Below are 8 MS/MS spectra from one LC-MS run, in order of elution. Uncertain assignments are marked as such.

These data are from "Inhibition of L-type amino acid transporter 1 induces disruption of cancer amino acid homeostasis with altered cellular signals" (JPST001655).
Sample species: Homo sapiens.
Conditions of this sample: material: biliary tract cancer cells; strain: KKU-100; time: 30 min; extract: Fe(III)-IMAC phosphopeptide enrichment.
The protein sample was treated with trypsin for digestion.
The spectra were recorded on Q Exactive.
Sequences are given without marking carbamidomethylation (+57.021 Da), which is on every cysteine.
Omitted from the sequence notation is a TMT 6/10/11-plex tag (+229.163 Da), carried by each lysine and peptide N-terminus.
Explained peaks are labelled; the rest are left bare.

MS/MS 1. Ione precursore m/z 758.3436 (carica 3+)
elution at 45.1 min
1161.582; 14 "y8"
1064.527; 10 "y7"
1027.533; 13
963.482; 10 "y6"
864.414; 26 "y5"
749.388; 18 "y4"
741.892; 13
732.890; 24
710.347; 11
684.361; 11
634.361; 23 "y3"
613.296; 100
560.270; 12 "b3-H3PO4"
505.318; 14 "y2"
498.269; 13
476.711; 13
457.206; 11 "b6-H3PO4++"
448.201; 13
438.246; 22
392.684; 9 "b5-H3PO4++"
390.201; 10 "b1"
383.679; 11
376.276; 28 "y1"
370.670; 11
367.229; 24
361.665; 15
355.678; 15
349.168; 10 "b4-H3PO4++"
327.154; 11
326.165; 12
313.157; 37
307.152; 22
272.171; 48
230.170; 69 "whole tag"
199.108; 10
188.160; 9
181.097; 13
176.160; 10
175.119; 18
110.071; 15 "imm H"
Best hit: CTS[+79.9663]HSETPTVDDEEK
Confidence: about even
Next best: CT[+79.9663]SHSETPTVDDEEK (less likely)
Same sequence; the site is what is uncertain.

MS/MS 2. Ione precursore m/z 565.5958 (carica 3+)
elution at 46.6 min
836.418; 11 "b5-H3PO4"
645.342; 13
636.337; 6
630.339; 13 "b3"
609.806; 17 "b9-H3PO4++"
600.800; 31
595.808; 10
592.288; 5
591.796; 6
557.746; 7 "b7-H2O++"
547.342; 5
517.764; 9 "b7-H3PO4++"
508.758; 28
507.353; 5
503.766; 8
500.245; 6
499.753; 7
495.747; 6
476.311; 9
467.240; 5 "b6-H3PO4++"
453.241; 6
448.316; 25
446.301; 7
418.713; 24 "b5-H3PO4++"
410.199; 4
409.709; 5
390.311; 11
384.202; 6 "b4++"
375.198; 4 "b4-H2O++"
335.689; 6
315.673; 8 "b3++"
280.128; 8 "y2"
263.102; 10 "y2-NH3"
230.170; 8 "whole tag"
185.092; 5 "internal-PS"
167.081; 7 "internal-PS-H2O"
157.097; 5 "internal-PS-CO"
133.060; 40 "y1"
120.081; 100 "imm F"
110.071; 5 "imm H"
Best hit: ERDHS[+79.9663]PTPSVFN
Confidence: more likely than not

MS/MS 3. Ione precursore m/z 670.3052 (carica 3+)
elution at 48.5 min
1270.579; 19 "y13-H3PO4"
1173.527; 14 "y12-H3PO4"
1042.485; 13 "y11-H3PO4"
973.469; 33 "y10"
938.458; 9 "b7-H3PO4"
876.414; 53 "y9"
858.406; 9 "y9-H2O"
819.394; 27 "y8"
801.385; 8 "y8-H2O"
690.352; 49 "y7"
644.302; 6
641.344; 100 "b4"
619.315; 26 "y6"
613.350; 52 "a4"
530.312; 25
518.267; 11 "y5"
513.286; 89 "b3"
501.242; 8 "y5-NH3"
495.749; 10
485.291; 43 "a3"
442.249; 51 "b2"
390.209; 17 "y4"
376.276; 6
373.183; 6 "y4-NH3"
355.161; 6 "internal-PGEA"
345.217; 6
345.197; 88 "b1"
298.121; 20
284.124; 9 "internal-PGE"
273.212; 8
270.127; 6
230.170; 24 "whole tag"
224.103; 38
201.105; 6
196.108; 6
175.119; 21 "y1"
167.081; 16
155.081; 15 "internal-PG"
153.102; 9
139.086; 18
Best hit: DPAQPMS[+79.9663]PGEATQSGAR
Confidence: almost certain

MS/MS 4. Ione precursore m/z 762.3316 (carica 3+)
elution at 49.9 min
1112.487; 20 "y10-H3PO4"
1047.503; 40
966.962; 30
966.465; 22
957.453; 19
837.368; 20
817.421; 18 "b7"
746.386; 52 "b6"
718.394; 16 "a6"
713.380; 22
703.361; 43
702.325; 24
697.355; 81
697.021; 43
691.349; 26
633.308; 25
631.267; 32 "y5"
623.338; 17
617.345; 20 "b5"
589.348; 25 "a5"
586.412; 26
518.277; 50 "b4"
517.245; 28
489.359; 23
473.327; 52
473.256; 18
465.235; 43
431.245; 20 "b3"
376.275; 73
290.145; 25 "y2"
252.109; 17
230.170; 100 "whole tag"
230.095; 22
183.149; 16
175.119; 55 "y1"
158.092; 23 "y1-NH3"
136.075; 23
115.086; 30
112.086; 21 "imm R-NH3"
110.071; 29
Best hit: GGSSVEAPCPSDVT[+79.9663]PEDDR selected as M+1
Confidence: highly likely
Next best: GGSSVEAPCPS[+79.9663]DVTPEDDR selected as M+1 (less likely)
Same sequence; the site is what is uncertain.

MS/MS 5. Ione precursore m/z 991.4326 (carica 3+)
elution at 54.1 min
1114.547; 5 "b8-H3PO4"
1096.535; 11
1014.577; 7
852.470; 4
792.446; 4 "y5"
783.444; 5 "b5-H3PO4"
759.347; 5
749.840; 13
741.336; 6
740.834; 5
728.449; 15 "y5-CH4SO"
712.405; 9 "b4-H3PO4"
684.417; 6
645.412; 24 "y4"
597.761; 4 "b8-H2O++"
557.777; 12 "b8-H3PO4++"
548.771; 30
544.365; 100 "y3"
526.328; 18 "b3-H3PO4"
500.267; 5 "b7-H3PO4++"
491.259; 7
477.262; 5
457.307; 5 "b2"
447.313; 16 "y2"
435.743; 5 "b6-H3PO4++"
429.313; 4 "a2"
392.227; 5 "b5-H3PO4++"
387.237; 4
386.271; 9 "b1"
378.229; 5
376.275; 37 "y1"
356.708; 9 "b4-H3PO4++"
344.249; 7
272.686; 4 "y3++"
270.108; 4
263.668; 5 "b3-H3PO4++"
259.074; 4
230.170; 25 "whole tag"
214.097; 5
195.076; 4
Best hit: RAS[+79.9663]WASEN[+0.9840]GETDAEGT[+79.9663]QM[+15.9949]TPAK
Confidence: highly likely

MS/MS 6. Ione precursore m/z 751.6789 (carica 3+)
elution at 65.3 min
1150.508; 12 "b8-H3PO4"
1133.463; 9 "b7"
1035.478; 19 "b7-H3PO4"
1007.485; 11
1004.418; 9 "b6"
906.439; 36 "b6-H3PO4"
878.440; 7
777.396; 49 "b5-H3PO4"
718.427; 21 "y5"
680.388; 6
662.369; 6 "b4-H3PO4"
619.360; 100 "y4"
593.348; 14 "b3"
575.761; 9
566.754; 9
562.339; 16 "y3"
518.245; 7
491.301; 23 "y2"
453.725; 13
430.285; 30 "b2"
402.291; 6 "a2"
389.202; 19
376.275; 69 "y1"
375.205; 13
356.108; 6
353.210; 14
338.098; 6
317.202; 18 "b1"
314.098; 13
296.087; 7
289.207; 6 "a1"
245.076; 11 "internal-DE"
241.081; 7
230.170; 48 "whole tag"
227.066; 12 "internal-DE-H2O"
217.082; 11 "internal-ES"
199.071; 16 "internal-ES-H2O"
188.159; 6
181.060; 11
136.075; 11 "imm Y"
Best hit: SLYS[+79.9663]DEEDESAVGADK
Confidence: almost certain

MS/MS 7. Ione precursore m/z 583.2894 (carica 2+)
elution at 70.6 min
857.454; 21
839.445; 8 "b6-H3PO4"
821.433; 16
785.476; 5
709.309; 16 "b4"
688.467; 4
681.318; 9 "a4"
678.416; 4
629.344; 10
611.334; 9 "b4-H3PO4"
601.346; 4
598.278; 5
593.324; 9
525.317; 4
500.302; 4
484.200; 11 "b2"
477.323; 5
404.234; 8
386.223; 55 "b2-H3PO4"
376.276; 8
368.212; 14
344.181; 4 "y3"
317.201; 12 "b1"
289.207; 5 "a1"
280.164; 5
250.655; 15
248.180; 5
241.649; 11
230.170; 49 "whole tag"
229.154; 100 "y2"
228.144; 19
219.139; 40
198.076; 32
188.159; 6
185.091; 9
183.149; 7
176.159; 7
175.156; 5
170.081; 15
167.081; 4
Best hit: SS[+79.9663]PQLDPL
Confidence: almost certain

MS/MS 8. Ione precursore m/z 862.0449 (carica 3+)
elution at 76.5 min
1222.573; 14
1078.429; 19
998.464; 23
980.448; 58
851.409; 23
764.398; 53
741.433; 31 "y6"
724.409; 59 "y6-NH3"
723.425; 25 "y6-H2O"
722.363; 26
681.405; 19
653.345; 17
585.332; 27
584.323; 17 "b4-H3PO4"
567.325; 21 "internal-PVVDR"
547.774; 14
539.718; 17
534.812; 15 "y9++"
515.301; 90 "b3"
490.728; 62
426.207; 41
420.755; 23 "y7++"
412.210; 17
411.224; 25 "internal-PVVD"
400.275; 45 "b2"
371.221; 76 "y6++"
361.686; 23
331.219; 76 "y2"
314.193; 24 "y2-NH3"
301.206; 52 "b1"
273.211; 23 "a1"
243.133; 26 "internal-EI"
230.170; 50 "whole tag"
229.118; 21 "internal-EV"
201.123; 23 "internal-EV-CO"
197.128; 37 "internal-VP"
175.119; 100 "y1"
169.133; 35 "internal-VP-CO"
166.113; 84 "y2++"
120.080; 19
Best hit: AVDS[+79.9663]S[+79.9663]S[+79.9663]EEIEVEVPVVDRR
Confidence: highly likely